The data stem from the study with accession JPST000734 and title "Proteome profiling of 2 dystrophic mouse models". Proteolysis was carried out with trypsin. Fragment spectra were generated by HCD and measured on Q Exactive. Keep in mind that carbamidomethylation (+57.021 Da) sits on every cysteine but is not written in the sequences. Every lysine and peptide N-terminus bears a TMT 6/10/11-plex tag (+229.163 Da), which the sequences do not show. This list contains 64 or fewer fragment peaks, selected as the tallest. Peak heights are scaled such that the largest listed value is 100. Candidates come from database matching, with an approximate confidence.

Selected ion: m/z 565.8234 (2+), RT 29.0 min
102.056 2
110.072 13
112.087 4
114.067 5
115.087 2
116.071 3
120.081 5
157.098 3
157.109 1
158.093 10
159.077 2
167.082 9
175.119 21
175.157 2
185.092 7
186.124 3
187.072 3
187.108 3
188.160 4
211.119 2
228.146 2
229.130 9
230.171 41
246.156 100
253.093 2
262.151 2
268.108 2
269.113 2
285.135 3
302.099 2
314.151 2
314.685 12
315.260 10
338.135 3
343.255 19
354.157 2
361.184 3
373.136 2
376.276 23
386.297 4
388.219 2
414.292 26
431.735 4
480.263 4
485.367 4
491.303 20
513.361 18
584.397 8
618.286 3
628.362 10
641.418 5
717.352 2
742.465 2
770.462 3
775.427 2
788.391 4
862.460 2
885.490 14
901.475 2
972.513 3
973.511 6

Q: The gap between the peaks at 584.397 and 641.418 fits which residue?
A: Peak-to-peak difference 57.021; matches glycine (G), residue mass 57.021.

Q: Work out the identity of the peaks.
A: 246.156 y_2, 230.171 cleaved tag, 414.292 b_2, 175.119 y_1, 343.255 b_1, 513.361 b_3, 885.490 b_7, 315.260 a_1, 158.093 y_1-NH3, 229.130 y_2-NH3, 584.397 b_4, 641.418 b_5, 485.367 a_3, 788.391 y_8, 112.087 immonium R-NH3, 386.297 a_2, 361.184 y_3, 770.462 b_6, 618.286 y_6, 187.072 internal-GE, 717.352 y_7, 302.099 internal-GED, 373.136 internal-AGED, 742.465 a_6, 228.146 y_2-H2O, 102.056 immonium E, 159.077 internal-GE-CO, 157.109 y_1-H2O

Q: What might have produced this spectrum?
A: LAVAGEDAR 0.99